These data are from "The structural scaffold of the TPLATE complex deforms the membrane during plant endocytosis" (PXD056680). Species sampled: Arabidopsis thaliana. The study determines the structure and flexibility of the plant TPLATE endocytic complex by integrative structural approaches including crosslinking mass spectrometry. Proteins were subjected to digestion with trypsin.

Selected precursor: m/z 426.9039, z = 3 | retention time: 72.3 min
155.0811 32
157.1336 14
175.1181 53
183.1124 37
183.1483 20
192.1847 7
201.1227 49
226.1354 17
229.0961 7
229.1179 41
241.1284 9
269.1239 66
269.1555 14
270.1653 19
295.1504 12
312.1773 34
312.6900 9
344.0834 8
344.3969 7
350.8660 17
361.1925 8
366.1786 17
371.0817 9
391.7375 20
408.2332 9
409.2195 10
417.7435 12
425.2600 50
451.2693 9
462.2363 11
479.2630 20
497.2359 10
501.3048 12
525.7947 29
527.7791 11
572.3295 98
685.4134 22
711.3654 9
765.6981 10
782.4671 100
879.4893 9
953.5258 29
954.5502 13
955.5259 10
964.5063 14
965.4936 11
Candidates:
1. LDPGNPLFLHR [confident]
Error: +1.4 ppm | Bond coverage: 8 of 10 | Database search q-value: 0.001 | Cleavage: one end was not made by the enzyme | Stretches of unproven order: L1-D2, G4-N5
Identified fragments:
ion	m/z
y1	175.1181
y2	312.1773
y3	425.2600
y4	572.3295
y5	685.4134
y6	782.4671
y6^2+	391.7375
y8	953.5258
y9^2+	525.7947
y9^3+	350.8660
b2	229.1179
b5	497.2359
y2-NH3	295.1504
y3-NH3	408.2332
y7-NH3	879.4893
a2	201.1227
internal PG	155.0811
internal PGN	269.1239
internal PGNP	366.1786
internal PGNPL	479.2630